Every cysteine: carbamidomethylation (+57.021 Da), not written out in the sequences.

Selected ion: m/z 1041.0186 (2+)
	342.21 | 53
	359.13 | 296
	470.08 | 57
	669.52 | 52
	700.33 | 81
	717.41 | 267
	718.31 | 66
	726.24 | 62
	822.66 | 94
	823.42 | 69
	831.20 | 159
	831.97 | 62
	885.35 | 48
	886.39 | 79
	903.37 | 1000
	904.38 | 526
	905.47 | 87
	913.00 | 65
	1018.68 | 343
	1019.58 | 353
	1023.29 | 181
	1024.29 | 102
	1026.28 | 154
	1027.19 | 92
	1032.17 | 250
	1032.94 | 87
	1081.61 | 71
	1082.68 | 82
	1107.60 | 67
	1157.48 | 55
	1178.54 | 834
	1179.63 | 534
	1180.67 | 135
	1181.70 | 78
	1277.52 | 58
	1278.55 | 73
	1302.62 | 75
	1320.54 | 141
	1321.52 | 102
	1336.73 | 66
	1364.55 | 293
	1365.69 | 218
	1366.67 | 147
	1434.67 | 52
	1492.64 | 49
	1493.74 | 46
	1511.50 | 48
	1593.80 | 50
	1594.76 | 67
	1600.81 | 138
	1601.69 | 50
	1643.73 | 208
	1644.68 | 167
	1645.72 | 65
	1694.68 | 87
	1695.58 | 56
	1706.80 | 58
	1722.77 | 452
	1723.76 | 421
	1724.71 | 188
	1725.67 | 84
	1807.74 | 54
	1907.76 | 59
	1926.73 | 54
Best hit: SAVYPLLYRDGEQTEPSR
Probability: 99%
Modifications: none | Chemical formula: C91H141N25O31 | Backbone bonds with an ion: 7 of 17 | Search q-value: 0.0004 | Taxon: Homo sapiens
Fragment assignments:
	342.21 | 53 "y3-NH3"
	359.13 | 296 "y3"
	470.08 | 57 "?"
	669.52 | 52 "y11++"
	700.33 | 81 "y6-NH3"
	717.41 | 267 "y6"
	718.31 | 66 "y6 isotope"
	726.24 | 62 "?"
	822.66 | 94 "?"
	823.42 | 69 "?"
	831.20 | 159 "y14++"
	831.97 | 62 "?"
	885.35 | 48 "y8-H2O"
	886.39 | 79 "y8-NH3"
	903.37 | 1000 "y8"
	904.38 | 526 "y8 isotope"
	905.47 | 87 "?"
	913.00 | 65 "?"
	1018.68 | 343 "?"
	1019.58 | 353 "?"
	1023.29 | 181 "?"
	1024.29 | 102 "?"
	1026.28 | 154 "?"
	1027.19 | 92 "?"
	1032.17 | 250 "parent-H2O++"
	1032.94 | 87 "?"
	1081.61 | 71 "?"
	1082.68 | 82 "?"
	1107.60 | 67 "?"
	1157.48 | 55 "y10-NH3"
	1178.54 | 834 "b10"
	1179.63 | 534 "b10 isotope"
	1180.67 | 135 "?"
	1181.70 | 78 "?"
	1277.52 | 58 "?"
	1278.55 | 73 "?"
	1302.62 | 75 "?"
	1320.54 | 141 "y11-NH3"
	1321.52 | 102 "y11-NH3 isotope"
	1336.73 | 66 "a12"
	1364.55 | 293 "b12"
	1365.69 | 218 "b12 isotope"
	1366.67 | 147 "?"
	1434.67 | 52 "?"
	1492.64 | 49 "b13"
	1493.74 | 46 "b13 isotope"
	1511.50 | 48 "?"
	1593.80 | 50 "b14"
	1594.76 | 67 "?"
	1600.81 | 138 "?"
	1601.69 | 50 "?"
	1643.73 | 208 "y14-NH3"
	1644.68 | 167 "y14-NH3 isotope"
	1645.72 | 65 "?"
	1694.68 | 87 "?"
	1695.58 | 56 "?"
	1706.80 | 58 "?"
	1722.77 | 452 "b15"
	1723.76 | 421 "b15 isotope"
	1724.71 | 188 "?"
	1725.67 | 84 "?"
	1807.74 | 54 "?"
	1907.76 | 59 "?"
	1926.73 | 54 "?"

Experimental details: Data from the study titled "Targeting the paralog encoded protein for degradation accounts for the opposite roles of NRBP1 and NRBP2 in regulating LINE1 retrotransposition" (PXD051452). Taxonomy: Homo sapiens. Sample details: strain: MCF-7; material: cells; extract: immunoprecipitate, in-gel trypsin digest. enzyme=trypsin. Fragment masses are of low resolution, good to about 0.5 m/z.